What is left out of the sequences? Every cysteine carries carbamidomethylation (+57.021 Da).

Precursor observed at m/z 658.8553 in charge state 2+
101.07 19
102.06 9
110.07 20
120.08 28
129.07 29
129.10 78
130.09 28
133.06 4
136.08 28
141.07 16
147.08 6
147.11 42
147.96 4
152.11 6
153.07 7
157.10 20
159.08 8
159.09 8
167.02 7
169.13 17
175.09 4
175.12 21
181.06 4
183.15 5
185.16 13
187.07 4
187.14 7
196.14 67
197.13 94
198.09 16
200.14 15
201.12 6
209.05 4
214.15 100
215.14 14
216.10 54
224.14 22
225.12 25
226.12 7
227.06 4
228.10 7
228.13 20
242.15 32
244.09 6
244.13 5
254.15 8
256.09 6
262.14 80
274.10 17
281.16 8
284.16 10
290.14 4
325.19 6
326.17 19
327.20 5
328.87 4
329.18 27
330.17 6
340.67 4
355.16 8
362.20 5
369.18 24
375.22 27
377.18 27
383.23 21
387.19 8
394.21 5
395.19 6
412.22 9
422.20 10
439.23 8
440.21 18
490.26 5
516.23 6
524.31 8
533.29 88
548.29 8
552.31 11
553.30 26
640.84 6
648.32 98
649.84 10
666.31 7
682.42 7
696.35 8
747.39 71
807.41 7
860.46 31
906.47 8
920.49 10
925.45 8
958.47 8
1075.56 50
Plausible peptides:
1. QLTNLVN[+0.9840]GTIDK 0.99
Modified residues: deamidation on N7; Molecular formula: C56H97N15O21; Theoretical neutral mass: 1315.6983 Da; Share of listed intensity explained: 66%; Source protein: Hemerythrin-like domain-containing protein (HMPREF9195_01117, A0AA87NMS1); Measured neutral mass: 1315.696 Da; Order not fixed by the main ion series: Q1-L2, T3-N4, G8-T9
Peak labels: 101.07 = a1+, 129.10 = y1-H2O+, 130.09 = y1-NH3+, 141.07 = int. GT-H2O, 147.11 = y1+, 159.08 = int. GT, 187.14 = int. LT-CO, 197.13 = int. LT-H2O, 198.09 = int. TN-H2O, 200.14 = int. NL-CO, 214.15 = a2+, 215.14 = int. LT, 216.10 = int. TN, 224.14 = b2-H2O+, 225.12 = b2-NH3+, 228.13 = int. NL, 242.15 = b2+, 244.13 = y2-H2O+, 256.09 = int. N[+0.9840]GT-H2O, 262.14 = y2+, 274.10 = int. N[+0.9840]GT, 325.19 = b3-H2O+, 326.17 = b3-NH3+, 327.20 = int. NLV, 329.18 = int. LTN, 330.17 = int. TID, 375.22 = y3+, 387.19 = int. N[+0.9840]GTI, 439.23 = b4-H2O+, 440.21 = b4-NH3+, 533.29 = y5+, 552.31 = b5-H2O+, 553.30 = b5-NH3+, 648.32 = y6+, 747.39 = y7+, 860.46 = y8+, 1075.56 = y10+

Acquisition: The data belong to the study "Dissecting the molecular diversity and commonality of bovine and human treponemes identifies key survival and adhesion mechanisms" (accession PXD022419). Sample conditions: material: cell pellet. Peptides were generated by digestion with trypsin. MS/MS acquired on Q Exactive.